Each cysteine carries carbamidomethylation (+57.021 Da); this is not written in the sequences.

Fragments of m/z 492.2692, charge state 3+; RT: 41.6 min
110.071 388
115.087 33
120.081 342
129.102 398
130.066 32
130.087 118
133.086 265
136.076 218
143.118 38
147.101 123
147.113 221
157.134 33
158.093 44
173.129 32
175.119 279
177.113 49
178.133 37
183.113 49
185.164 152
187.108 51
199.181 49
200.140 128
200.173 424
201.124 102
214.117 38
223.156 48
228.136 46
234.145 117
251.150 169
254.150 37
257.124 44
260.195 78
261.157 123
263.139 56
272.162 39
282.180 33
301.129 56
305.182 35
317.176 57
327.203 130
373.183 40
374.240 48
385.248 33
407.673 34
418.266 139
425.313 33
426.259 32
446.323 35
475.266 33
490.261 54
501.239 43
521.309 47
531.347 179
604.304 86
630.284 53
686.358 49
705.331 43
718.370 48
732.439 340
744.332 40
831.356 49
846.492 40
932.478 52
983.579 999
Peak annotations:
147.11 y1
260.20 y2
418.27 y4
531.35 y5
373.18 b3
501.24 b4
630.28 b5
744.33 b6
831.36 b7
129.10 y1-H2O
130.09 y1-NH3
201.12 y4-NH3++
407.67 b7-NH3++
Putative peptide: SREQENSIISALK
Estimated confidence: almost certain
Modified residues: none
Monoisotopic mass: 1473.7787 Da
Precursor mass error: +4.8 ppm
Explained intensity: 21%
Backbone bonds with an ion: 9 of 12
Residues the ladder does not order: S1-E3, S10-A11

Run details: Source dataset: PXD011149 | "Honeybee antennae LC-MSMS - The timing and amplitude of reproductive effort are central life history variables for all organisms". The sample was sourced from Apis mellifera. Nurse bee antennae homogenized in liquid nitrogen, urea/thiourea/CHAPS lysis, trypsin digestion, high pH reversed-phase fractionation into 7 fractions; nano-LC-MS/MS on Q Exactive HF with EASY-nLC 1200; label-free quantification in PEAKS. Enzyme used for proteolysis: trypsin.